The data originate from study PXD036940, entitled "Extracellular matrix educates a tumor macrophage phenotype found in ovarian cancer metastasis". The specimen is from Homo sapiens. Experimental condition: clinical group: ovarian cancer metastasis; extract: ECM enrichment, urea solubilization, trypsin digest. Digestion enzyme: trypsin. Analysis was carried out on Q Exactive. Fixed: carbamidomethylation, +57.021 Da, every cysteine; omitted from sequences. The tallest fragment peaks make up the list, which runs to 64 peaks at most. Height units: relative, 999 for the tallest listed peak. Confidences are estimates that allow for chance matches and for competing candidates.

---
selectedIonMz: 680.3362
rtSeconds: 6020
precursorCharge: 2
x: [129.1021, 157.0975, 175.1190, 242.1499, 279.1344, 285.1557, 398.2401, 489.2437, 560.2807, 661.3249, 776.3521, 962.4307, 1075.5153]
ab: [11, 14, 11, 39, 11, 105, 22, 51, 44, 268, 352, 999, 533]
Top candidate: (+43.01)-LQIWDTAGQER
Probability: 0.55
Close rivals: (+43.01)-LQLWDTAGQER, probability 0.15; (+43.01)-IQIWDTAGQER, probability 0.15
I/L variants: identical fragment masses.
Precursor neutral mass: 1358.658 Da
Fragment annotation, assuming the first: 129.1021: a1, 157.0975: b1, 175.1190: y1, 242.1499: internal QI, 285.1557: b2, 398.2401: b3, 489.2437: y4, 560.2807: y5, 661.3249: y6, 776.3521: y7, 962.4307: y8, 1075.5153: y9